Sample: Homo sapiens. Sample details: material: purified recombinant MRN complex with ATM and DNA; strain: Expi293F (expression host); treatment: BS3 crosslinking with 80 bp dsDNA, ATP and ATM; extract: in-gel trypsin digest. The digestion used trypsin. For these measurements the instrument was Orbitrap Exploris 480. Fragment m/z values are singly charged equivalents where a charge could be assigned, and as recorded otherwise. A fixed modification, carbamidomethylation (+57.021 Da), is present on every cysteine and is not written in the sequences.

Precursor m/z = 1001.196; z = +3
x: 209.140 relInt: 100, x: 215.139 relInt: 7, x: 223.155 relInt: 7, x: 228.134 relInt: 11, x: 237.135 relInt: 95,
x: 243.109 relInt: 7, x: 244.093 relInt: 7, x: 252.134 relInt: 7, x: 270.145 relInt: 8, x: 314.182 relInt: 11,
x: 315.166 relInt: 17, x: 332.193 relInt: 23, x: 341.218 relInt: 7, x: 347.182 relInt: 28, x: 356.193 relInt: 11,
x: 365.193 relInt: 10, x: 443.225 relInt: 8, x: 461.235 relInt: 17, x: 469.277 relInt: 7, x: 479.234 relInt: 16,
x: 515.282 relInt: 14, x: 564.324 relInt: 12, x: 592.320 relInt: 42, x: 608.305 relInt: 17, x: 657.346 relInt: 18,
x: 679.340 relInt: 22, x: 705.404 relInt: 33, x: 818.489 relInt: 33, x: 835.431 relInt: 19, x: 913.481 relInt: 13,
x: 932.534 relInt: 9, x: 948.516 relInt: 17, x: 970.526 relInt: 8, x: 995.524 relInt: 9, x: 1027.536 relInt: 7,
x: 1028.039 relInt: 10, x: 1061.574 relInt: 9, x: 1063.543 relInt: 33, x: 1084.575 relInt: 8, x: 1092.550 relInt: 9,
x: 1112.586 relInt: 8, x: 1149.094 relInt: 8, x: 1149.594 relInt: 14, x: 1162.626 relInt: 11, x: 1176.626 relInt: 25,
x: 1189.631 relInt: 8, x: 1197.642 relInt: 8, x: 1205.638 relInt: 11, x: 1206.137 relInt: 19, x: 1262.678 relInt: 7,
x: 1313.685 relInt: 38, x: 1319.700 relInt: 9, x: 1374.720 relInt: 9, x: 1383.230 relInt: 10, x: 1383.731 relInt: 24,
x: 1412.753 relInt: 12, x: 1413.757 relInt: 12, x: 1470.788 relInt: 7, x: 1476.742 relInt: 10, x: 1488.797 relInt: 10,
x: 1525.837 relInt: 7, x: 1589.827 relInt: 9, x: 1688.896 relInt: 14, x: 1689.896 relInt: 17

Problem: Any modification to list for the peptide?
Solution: No, there is none to report.

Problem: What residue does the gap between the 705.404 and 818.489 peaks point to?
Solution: The distance between the peaks is 113.085, which fits the residue mass of leucine or isoleucine (L/I), 113.084.

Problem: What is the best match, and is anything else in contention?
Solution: HVQNILINEQSAELVHIDLGVAFEQGK [high, 99%]

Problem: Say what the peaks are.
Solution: a_2 (209.140), b_2 (237.135), b_5 (592.320), y_12 (1313.685), b_6 (705.404), b_7 (818.489), y_10 (1063.543), b_3-H2O (347.182), y_11 (1176.626), y_25^2+ 13C (1383.731), y_3 (332.193), y_6 (679.340), y_22^2+ 13C (1206.137), y_8 (835.431), y_12^2+ (657.346), y_4 (461.235), y_3-NH3 (315.166), y_5 (608.305), y_9 (948.516), b_15 13C (1689.896), b_4 (479.234), b_15 (1688.896), y_21^2+ 13C (1149.594), b_16^2+ (913.481), y_13 13C (1413.757), a_5 (564.324), y_13 (1412.753), int(QNI) (356.193), int(VQ) (228.134), y_3-H2O (314.182), y_22^2+ (1205.638), b_3 (365.193), b_13 (1476.742), y_25^2+ (1383.230), b_18^2+ 13C (1028.039), b_14 (1589.827), b_9 (1061.574), y_25-NH3^2+ (1374.720), y_20^2+ (1092.550), parent-NH3^3+ (995.524), b_8 (932.534), b_10 (1189.631), b_20^2+ (1112.586), y_21^2+ (1149.094), y_4-H2O (443.225), b_22^2+ (1197.642), y_14 (1525.837), int(QN) (243.109), int(QNIL) (469.277), int(NE) (244.093), b_18^2+ (1027.536), int(NIL) (341.218)

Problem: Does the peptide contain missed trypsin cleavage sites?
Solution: Zero missed sites.

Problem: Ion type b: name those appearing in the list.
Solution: b2, b3, b4, b5, b6, b7, b8, b9, b10, b13, b14, b15, b16, b18, b20 and b22.

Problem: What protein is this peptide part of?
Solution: Serine-protein kinase ATM (ATM, Q13315), residues 2872 to 2898.

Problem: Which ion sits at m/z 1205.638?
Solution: The peak at m/z 1205.638 is assigned to y_22^2+, which represents the last 22 residues (LINEQSAELVHIDLGVAFEQGK), charge 2+.